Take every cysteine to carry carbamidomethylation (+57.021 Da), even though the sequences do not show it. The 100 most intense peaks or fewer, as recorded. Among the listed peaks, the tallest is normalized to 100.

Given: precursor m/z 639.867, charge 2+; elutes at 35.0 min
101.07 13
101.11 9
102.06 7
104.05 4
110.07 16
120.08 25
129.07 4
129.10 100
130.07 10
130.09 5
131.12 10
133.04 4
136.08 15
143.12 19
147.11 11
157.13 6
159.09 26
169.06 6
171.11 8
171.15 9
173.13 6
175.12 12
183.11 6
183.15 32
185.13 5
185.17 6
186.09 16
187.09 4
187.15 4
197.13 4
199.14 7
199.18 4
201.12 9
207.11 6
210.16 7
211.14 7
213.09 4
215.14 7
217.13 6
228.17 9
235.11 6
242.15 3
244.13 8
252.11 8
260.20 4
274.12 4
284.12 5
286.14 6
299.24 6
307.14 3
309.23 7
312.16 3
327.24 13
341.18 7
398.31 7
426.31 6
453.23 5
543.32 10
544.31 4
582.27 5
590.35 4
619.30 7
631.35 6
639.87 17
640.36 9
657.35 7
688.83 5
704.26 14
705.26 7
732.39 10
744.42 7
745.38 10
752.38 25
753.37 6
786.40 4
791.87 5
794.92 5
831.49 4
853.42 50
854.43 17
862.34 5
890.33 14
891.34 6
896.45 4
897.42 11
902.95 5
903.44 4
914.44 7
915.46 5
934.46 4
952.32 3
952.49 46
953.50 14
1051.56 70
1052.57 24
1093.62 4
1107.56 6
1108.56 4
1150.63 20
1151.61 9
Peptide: KVVVTGIEMFR
Assignment confidence: very high
PTMs: none; Intensity explained: 40%; Bond coverage: 8 of 10; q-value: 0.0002
Peak identities: 101.11 (a1), 102.06 (Imm-E), 104.05 (Imm-M), 120.08 (Imm-F), 175.12 (y1), 210.16 (b2-H2O), 211.14 (b2-NH3), 228.17 (b2), 299.24 (a3), 309.23 (b3-H2O), 327.24 (b3), 398.31 (a4), 426.31 (b4), 453.23 (y3), 582.27 (y4), 631.35 (parent-NH3(2+)), 639.87 (parent(2+)), 752.38 (y6), 753.37 (y6+i), 853.42 (y7), 854.43 (y7+i), 952.49 (y8), 953.50 (y8+i), 1051.56 (y9), 1052.57 (y9+i), 1150.63 (y10)

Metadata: The study covers Anaerostipes caccae and Pseudoramibacter alactolyticus. Sample conditions: material: cells; time: mid-exponential phase. Digestion protease: trypsin. Fragmentation was carried out by HCD, with Q Exactive as the instrument.